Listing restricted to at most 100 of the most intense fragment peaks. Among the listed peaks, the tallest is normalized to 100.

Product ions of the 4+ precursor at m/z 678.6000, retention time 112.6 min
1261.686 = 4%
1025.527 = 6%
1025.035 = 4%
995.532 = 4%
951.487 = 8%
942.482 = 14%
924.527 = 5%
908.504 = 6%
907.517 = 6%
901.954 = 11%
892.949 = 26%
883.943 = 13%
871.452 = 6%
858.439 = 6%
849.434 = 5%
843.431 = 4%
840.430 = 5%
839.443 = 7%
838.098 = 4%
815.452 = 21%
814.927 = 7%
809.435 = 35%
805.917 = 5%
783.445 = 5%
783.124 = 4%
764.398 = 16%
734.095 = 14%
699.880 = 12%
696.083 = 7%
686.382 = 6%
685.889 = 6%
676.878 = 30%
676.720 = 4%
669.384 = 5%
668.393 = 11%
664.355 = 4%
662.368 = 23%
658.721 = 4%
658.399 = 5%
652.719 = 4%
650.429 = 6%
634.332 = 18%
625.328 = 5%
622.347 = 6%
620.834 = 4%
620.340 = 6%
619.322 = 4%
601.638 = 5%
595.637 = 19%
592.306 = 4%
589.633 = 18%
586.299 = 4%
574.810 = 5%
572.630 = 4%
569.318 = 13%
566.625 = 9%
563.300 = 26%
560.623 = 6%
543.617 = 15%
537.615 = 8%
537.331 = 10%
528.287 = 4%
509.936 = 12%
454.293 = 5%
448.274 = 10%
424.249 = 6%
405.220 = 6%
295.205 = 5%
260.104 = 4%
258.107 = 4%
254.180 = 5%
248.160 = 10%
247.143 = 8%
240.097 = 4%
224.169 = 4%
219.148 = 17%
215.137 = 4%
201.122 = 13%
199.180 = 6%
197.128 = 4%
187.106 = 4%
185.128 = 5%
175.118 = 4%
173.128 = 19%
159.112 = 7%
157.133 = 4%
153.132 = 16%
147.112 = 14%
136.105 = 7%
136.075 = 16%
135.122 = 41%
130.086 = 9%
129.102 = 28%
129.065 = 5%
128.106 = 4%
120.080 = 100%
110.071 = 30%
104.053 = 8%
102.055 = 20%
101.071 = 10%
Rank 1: VTGPRLVSNHSLHETSSVFVDSLTK via the M+1 peak (highly likely)
PTMs: none
Matched intensity: 53%
From protein: Filamin-A (FLNA, P21333)
Neutral mass: 2710.371 Da (M+1 peak)
Order not fixed by the main ion series: V1-T2, G3-N9, H10-S11, S22-L23
Assigned peaks:
immonium E: 102.055
immonium H: 110.071
immonium F: 120.080
y1-H2O: 129.102
y1-NH3: 130.086
y1: 147.112
int VS-CO: 159.112
a2: 173.128
int VS: 187.106
int LT-H2O: 197.128
b2: 201.122
int LT: 215.137
b5-H2O++: 247.143
y2: 248.160
y7++: 405.220
y4: 448.274
b14+++: 509.936
b15+++: 543.617
y5: 563.300
b16+++: 572.630
b11++: 574.810
y11++: 592.306
b17+++: 601.638
b12-H2O++: 622.347
y6: 662.368
b13++: 699.880
b14++: 764.398
b15-H2O++: 805.917
y7: 809.435
b15++: 814.927
b16-H2O++: 849.434
b16++: 858.439
b17-H2O++: 892.949
b17++: 901.954
y8: 908.504
b9: 924.527
b18-H2O++: 942.482
b18++: 951.487
y9: 995.532
b19++: 1025.035
b12: 1261.686

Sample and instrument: Taxonomy: Homo sapiens. The enzyme used for digestion was trypsin. The peptide ions were fragmented by HCD.